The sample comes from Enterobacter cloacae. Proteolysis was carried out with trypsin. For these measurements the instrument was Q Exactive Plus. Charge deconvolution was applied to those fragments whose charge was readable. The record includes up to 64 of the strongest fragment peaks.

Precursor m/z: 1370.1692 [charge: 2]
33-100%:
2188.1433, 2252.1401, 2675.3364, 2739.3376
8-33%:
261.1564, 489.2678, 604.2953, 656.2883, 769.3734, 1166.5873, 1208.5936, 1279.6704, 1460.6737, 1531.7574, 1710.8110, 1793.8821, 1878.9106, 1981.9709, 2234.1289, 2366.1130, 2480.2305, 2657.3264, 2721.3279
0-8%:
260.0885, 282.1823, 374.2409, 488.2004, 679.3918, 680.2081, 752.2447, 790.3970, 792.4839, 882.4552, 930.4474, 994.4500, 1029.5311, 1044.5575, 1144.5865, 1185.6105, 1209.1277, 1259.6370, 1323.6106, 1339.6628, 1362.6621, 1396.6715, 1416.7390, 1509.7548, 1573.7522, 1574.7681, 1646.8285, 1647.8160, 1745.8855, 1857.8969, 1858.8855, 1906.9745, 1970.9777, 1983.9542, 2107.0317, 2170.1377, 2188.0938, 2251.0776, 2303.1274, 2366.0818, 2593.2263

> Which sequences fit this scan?
  SGDIDPAIIFHLHDTLGM(ox)SVDDINK, probability 99%

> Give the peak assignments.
{"260.09": "b(3)", "261.16": "y(2)", "282.18": "internal PAI", "374.24": "y(3)", "488.20": "b(5)", "489.27": "y(4)", "604.30": "y(5)", "656.29": "b(7)", "679.39": "internal PAIIFH", "769.37": "b(8)", "790.40": "y(7)", "882.46": "b(9)", "994.45": "y(9)", "1029.53": "b(10)", "1144.59": "y(11)-64", "1166.59": "b(11)", "1208.59": "y(11)", "1279.67": "b(12)", "1323.61": "y(12)", "1396.67": "y(13)-64", "1416.74": "b(13)", "1460.67": "y(13)", "1509.75": "y(14)-64", "1531.76": "b(14)", "1573.75": "y(14)", "1574.77": "y(14) isotope", "1710.81": "y(15)", "1745.89": "b(16)", "1793.88": "y(16)-64", "1857.90": "y(16)", "1858.89": "y(16) isotope", "1906.97": "y(17)-64", "1970.98": "y(17)", "2188.14": "y(20)-64", "2234.13": "y(20)-18", "2251.08": "b(21)", "2252.14": "y(20)", "2593.23": "b(24)", "2739.34": "p"}

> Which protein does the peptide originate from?
Acetate kinase (ackA, A0ABD0BSG2), residues 244 to 268.

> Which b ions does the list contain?
b3, b5, b7, b8, b9, b10, b11, b12, b13, b14, b16, b21 and b24.

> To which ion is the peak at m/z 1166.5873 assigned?
The signal at m/z 1166.5873 is annotated b(11): the first 11 residues (SGDIDPAIIFH), charge 1+.